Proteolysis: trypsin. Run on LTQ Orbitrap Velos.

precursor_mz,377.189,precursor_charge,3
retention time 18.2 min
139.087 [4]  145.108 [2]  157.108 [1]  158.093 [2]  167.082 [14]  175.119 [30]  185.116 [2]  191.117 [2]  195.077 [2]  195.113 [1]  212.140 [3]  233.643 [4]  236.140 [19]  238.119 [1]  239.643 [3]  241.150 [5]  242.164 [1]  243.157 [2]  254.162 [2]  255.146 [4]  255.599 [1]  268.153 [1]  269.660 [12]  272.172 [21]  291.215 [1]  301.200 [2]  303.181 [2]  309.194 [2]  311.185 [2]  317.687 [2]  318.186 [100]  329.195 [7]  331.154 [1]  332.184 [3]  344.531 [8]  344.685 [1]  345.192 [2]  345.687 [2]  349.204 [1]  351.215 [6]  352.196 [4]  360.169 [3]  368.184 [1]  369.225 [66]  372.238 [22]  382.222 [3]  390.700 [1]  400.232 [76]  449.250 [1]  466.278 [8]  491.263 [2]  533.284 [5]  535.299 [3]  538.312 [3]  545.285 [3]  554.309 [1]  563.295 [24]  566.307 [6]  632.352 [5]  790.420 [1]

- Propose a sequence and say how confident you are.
  [iTRAQ4plex]-PSAPS[Phospho]PPPR, probability 0.90

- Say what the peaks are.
  * 175.119 = y1+
* 272.172 = y2+
* 369.225 = y3+
* 185.116 = y3++
* 466.278 = y4+
* 233.643 = y4++
* 242.164 = b1+
* 329.195 = b2+
* 400.232 = b3+
* 157.108 = y1-H2O+
* 158.093 = y1-NH3+
* 254.162 = y2-H2O+
* 255.146 = y2-NH3+
* 351.215 = y3-H2O+
* 352.196 = y3-NH3+
* 449.250 = y4-NH3+
* 535.299 = y5-H3PO4+
* 268.153 = y5-H3PO4++
* 632.352 = y6-H3PO4+
* 790.420 = y8-H3PO4+
* 311.185 = b2-H2O+
* 382.222 = b3-H2O+
* 566.307 = b5-H3PO4+
* 301.200 = a2+
* 372.238 = a3+
* 344.531 = p-H3PO4+++
* 195.113 = internal PP
* 145.108 = cleaved tag

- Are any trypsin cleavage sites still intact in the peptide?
  No, none.

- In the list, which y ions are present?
  y1, y2, y3 and y4.